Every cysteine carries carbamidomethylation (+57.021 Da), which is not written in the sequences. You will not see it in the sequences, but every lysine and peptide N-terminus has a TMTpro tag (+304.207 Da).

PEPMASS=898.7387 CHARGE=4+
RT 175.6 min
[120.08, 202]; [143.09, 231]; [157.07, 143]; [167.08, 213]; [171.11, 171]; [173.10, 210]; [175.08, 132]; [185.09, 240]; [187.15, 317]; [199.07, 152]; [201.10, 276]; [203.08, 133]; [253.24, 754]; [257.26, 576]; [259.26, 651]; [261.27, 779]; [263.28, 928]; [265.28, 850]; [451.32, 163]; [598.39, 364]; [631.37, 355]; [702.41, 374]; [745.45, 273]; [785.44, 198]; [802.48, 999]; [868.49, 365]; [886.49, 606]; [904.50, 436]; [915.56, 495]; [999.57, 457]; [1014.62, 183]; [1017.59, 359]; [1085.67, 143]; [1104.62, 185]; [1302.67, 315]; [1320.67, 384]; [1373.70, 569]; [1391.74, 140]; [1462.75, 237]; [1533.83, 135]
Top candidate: TGPAATTLSDTAAAETLIDSSEVAVIGFFK
How sure: 99%
PTMs: only the fixed ones; Precursor mass error: +1.1 ppm; Intensity explained: 48%; Cleavages seen: 14 of 29; Residues the ladder does not order: T1-A4, D10-A12, A14-V23
Ions assigned:
120.08 → imm. F
451.32 → y1+
598.39 → y2+
631.37 → b4+
702.41 → b5+
745.45 → y3+
785.44 → b6-H2O+
802.48 → y4+
886.49 → b7-H2O+
904.50 → b7+
915.56 → y5+
999.57 → b8-H2O+
1014.62 → y6+
1017.59 → b8+
1085.67 → y7+
1104.62 → b9+
1302.67 → b11-H2O+
1373.70 → b12-H2O+
1391.74 → b12+
1462.75 → b13+

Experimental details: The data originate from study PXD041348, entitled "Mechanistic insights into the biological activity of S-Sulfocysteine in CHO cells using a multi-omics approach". The sample was sourced from Cricetulus griseus. Recorded for this sample: run type: fraction series; strain: CHO-K1 GS; material: cells; extract: tryptic peptides, high pH reversed-phase fraction; fraction: fraction 3. Proteolysis was carried out with trypsin. The measurements were made on timsTOF Pro.